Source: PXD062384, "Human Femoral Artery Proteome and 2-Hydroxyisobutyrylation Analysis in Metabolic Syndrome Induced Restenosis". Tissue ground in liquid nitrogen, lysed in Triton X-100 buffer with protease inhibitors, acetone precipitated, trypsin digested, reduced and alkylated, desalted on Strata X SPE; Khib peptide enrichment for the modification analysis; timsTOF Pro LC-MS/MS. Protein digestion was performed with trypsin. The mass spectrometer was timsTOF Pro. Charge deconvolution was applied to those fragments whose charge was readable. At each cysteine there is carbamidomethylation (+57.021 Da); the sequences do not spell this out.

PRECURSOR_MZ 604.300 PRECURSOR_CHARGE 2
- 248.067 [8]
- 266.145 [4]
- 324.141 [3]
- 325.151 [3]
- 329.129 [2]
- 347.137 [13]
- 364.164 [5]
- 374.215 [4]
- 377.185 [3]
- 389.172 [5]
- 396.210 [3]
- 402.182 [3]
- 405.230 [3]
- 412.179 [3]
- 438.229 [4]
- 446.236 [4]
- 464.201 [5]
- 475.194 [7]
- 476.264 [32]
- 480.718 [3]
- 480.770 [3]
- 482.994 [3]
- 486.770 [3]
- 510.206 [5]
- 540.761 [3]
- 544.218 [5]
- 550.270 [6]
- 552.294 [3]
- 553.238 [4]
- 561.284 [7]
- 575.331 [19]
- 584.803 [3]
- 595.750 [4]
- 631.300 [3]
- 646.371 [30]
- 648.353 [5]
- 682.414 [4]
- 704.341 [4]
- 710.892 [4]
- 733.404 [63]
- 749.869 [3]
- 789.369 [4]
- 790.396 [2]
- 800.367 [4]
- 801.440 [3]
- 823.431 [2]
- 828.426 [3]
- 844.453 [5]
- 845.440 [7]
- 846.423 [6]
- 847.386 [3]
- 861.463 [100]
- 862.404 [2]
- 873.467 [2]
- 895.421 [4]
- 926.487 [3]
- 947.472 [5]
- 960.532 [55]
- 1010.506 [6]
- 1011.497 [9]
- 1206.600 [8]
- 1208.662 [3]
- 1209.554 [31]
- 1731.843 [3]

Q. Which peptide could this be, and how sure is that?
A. SCVQSAVGMLR (99%)

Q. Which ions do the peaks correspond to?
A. y8 (861.463); y7 (733.404); y9 (960.532); y4 (476.264); y6 (646.371); y5 (575.331); b3 (347.137); b2 (248.067); b4 (475.194); b5-H2O (544.218); b8 (789.369); y9(2+) (480.770); b3-H2O (329.129)

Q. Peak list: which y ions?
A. y4, y5, y6, y7, y8 and y9.

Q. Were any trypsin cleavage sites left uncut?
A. None were missed.

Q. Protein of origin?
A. E3 ubiquitin-protein ligase RNF213 (RNF213, Q63HN8), residues 3538 to 3548.

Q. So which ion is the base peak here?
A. At m/z 861.463: y8, corresponding to the last 8 residues (QSAVGMLR), charge 1+.